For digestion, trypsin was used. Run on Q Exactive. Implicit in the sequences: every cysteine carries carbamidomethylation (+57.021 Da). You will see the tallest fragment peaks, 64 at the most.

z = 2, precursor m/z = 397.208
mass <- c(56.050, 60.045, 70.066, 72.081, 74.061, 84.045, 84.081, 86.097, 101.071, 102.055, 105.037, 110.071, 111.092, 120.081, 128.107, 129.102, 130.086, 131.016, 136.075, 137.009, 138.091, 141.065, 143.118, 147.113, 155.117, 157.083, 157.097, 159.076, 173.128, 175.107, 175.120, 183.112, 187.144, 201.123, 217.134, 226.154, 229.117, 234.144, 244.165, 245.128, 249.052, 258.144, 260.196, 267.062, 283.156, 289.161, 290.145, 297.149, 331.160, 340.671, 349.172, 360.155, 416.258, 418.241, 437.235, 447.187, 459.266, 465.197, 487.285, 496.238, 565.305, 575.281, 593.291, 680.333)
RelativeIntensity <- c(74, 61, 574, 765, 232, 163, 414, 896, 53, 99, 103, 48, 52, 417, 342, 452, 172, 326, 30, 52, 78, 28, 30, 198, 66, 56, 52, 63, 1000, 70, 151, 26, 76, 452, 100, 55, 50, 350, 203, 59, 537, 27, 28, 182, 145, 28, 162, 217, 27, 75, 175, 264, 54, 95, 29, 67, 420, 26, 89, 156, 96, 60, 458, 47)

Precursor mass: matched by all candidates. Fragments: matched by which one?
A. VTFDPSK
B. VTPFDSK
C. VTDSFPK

Candidate B, VTPFDSK.

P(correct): 98%
Peaks accounted for: 60.045 (immonium S), 70.066 (immonium P), 72.081 (immonium V), 74.061 (immonium T), 84.081 (immonium K-NH3), 120.081 (immonium F), 129.102 (y1-H2O), 130.086 (y1-NH3), 147.113 (y1), 173.128 (a2), 183.112 (b2-H2O), 201.123 (b2), 217.134 (int PF-CO), 234.144 (y2), 245.128 (int PF), 297.149 (y5(2+)), 331.160 (y3-H2O), 349.172 (y3), 360.155 (int PFD), 447.187 (int PFDS), 496.238 (y4), 575.281 (y5-H2O), 593.291 (y5)